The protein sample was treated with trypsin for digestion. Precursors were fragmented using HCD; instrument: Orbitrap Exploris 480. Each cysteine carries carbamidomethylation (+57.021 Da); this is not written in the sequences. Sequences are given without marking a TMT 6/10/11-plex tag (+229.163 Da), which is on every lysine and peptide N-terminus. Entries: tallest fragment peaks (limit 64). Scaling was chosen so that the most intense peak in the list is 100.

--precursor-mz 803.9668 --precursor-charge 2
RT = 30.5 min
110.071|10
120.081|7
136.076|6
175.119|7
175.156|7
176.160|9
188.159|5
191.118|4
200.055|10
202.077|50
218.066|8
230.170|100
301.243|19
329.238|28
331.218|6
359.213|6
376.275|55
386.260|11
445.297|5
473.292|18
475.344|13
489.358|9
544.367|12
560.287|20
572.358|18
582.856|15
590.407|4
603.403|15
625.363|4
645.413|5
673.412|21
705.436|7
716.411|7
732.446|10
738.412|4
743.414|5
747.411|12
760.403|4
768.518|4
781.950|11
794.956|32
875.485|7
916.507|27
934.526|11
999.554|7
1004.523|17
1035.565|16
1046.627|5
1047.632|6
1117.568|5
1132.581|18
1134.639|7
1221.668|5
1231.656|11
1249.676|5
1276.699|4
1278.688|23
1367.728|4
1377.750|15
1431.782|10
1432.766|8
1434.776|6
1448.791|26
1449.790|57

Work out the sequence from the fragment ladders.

At charge 2+, a precursor m/z of 803.9668 gives a neutral mass of 1605.919 Da.

Here is the y series, read from the C-terminus and starting from water plus a proton (19.018):
y1 376.275: +357.257 = K(+229.16)
y2 475.344: +99.069 = V
y3 603.403: +128.059 = Q
y4 732.446: +129.043 = E
y? 934.526: +202.080 = a gap that fits A + M, or T + T (order open)
y? 1035.565: +101.039 = T
y? 1134.639: +99.074 = V
y? 1221.668: +87.029 = S
y? 1278.688: +57.020 = G
From the last y ion to the whole peptide (MH+): 328.24 = V with the terminal +229.16

b series (read from the N-terminus; start 1.007, a proton):
b1 329.238: +328.231 = V with the terminal +229.16
b2 386.260: +57.022 = G
b3 473.292: +87.032 = S
b4 572.358: +99.066 = V
b5 673.412: +101.054 = T
b? 875.485: +202.073 = a gap that fits A + M, or D + S (order open)
b? 1004.523: +129.038 = E
b? 1132.581: +128.058 = Q
b? 1231.656: +99.075 = V
MH+ minus water minus the last b ion: 357.26 = K(+229.16)

Putting the steps together: VGSVT<gap 202.073>EQVK. This is not a full sequence.

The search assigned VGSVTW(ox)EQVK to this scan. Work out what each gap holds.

W(ox) weighs 202.074, for the gap of 202.073.
The peptide's calculated mass is 1605.913 Da.

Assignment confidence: probable
Interpreted peaks:
230.170 → tag ion
301.243 → a1
329.238 → b1
376.275 → y1
386.260 → b2
445.297 → a3
473.292 → b3
475.344 → y2
544.367 → a4
572.358 → b4
603.403 → y3
645.413 → a5
673.412 → b5
732.446 → y4
794.956 → precursor-H2O 2+
875.485 → b6
916.507 → y5-H2O
934.526 → y5
1004.523 → b7
1035.565 → y6
1132.581 → b8
1134.639 → y7
1221.668 → y8
1231.656 → b9
1278.688 → y9